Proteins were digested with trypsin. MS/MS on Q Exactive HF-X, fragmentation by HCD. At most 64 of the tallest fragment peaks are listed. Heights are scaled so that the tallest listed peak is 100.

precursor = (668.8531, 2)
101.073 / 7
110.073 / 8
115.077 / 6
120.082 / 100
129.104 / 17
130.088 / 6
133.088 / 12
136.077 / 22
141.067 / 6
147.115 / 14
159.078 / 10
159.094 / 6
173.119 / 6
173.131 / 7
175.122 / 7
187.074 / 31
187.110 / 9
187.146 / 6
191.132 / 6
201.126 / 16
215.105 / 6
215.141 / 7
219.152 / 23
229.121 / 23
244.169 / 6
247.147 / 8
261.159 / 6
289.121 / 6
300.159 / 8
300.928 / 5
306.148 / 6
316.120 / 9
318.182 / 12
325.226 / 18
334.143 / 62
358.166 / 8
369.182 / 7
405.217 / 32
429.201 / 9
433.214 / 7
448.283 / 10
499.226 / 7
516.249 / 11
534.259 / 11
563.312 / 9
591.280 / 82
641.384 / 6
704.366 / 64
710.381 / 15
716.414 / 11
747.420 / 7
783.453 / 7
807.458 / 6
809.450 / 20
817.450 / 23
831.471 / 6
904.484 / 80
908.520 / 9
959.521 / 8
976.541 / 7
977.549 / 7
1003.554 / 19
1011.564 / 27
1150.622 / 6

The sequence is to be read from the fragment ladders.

The precursor has m/z 668.8531 and charge 2+, which gives a neutral mass of 1335.692 Da.

y series, read from the C-terminus, starting from water plus a proton (19.018):
y1 147.115: +128.097 = K
y 261.159: +114.044 = possibly N, or G + G
y 318.182: +57.023 = G
y 405.217: +87.035 = S
y 534.259: +129.042 = E
y 591.280: +57.021 = G
y 704.366: +113.086 = L/I
y 817.450: +113.084 = L/I
y 904.484: +87.034 = S
y 1003.554: +99.070 = V
y 1150.622: +147.068 = F
Difference between MH+ and the last y ion: 186.08 = maybe W, or A + D, or E + G; order not shown

Take a proton (1.007) as the start and read the b series from the N-terminus:
b 187.074: +186.067 = maybe W, or A + D, or E + G; order not shown
b 334.143: +147.069 = F
b 433.214: +99.071 = V

Result: [186.067 Da]FVSLLGESG[114.044 Da]K, incomplete where a mass is shown. L = Leu or Ile.

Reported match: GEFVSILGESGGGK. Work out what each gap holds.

186.067: GE, 186.064 by calculation
114.044: GG, 114.043 by calculation
Whole peptide: calculated 1335.667 Da, measured 1335.692.

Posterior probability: 0.99
Marked peaks:
immonium F 120.082
y7 591.280
y10 904.484
y8 704.366
b3 334.143
y5 405.217
b2 187.074
y9 817.450
internal-FV-28 219.152
y11 1003.554
y1-18 129.104
internal-SI 201.126
y1 147.115
y4 318.182
y6 534.259
y6-18 516.249
a2 159.078
y2-17 187.110
internal-FV 247.147
internal-LGE 300.159
internal-SI-28 173.131
b4 433.214
y12 1150.622
y1-17 130.088
y3 261.159
a3 306.148